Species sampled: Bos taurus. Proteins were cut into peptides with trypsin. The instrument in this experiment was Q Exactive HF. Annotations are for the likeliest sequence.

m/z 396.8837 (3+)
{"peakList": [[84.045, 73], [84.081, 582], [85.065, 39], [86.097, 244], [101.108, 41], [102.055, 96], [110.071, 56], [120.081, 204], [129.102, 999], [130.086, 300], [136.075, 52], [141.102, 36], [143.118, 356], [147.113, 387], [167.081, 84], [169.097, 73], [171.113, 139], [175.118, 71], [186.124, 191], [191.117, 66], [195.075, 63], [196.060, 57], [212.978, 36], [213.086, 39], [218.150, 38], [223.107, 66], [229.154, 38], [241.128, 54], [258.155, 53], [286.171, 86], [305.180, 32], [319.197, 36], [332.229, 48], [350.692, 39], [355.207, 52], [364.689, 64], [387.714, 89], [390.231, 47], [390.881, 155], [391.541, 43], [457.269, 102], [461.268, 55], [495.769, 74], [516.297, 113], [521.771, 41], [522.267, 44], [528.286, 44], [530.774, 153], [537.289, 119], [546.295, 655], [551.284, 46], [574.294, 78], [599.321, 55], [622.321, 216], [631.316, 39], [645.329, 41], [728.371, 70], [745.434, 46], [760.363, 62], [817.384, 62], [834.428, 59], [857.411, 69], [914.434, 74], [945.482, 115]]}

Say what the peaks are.
imm(E-H2O) at 84.05; imm(K-NH3) at 84.08; imm(K) at 101.11; imm(E) at 102.06; imm(F) at 120.08; y1-H2O at 129.10; y1-NH3 at 130.09; y1 at 147.11; a2 at 171.11; y3 at 332.23; b3 at 355.21; b6^2+ at 364.69; p-H2O^3+ at 390.88; y4 at 461.27; y8^2+ at 495.77; b9^2+ at 521.77; y9-H2O^2+ at 537.29; y9^2+ at 546.30; b5 at 599.32; b6 at 728.37; y7 at 834.43; b7 at 857.41; b8 at 914.43

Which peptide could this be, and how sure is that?
PTRPFEEGKK
Probability correct: 99%
Next best: none